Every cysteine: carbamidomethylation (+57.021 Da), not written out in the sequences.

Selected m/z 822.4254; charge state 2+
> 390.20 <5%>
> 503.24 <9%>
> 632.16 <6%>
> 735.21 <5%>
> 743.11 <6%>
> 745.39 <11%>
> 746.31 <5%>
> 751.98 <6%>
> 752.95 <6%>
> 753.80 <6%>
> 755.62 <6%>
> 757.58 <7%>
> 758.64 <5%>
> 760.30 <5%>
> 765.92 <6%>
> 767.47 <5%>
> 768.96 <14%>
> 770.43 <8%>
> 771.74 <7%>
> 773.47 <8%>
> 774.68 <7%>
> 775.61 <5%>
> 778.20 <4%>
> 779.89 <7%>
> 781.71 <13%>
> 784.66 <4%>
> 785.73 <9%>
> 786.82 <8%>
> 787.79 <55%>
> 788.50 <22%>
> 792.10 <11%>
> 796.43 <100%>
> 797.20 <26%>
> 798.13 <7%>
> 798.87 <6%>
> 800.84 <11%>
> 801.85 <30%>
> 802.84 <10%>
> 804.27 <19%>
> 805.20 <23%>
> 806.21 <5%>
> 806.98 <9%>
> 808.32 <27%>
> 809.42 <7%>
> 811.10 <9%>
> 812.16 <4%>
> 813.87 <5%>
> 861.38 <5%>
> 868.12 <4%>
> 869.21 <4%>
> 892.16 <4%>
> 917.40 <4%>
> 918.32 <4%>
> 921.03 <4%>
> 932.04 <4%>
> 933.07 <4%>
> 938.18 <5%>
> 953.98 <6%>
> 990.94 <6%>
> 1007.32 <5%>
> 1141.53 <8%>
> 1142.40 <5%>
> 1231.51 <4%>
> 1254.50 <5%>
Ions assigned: y6 745.39; y4 503.24; b7 770.43; b10 1141.53; y5 632.16; b11 1254.50; y3 390.20; b10 M+1 1142.40; y6 M+1 746.31; y10 1231.51
Leading candidate: DALIDELELELDQK (90%)
Modified residues: none
Calculated monoisotopic mass: 1642.8301 Da
Precursor mass error: +3.7 ppm
Matched intensity: 10%
Cleavages seen: 6 of 13
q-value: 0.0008

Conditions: Digest: trypsin. Fragmented by CID. Expect fragment mass errors of up to 0.5 m/z.